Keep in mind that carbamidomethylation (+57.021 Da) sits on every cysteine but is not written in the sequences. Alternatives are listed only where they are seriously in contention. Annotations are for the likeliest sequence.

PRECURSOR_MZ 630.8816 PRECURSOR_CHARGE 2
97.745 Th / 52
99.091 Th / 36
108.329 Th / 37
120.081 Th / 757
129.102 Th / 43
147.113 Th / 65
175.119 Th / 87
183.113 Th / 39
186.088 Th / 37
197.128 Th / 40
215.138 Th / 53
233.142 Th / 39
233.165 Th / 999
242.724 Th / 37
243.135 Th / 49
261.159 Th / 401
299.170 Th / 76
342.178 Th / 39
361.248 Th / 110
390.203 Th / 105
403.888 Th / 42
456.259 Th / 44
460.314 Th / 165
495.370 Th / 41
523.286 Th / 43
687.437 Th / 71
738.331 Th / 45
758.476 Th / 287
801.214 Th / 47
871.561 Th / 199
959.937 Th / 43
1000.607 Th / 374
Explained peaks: y1 +K at 147.113, y3 +LT at 361.248, y4 +V at 460.314, y6 +NI at 687.437, y7 +A at 758.476, y8 +I at 871.561, y9 +E at 1000.607, b2 +FL at 261.159, b3 +E at 390.203, y1-H2O at 129.102, a2 at 233.165, AN internal at 186.088, LT-H2O internal at 197.128, LT internal at 215.138, LE internal at 243.135, IAN internal at 299.170, imm. F at 120.081
Interpretation: FLEIANIVLTK (confidence 99%)
Modified residues: none; Elemental formula: C60H101N13O16; Calculated mass: 1259.7489 Da; Share of listed intensity explained: 85%; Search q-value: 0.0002; Precursor neutral mass: 1259.749 Da; Residues the ladder does not order: F1-L2, N6-I7, L9-T10

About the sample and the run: Organism: Flavobacterium johnsoniae. The sample: strain: CJ1827 (streptomycin-resistant derivative of ATCC 17061); material: cell lysate; medium: Casitone Yeast Extract (CYE); extract: anti-GFP co-immunoprecipitation after DSSO cross-linking. Proteolytic enzyme: trypsin. The peptides were measured on Q Exactive Plus. Fragment m/z values are singly charged equivalents where a charge could be assigned, and as recorded otherwise.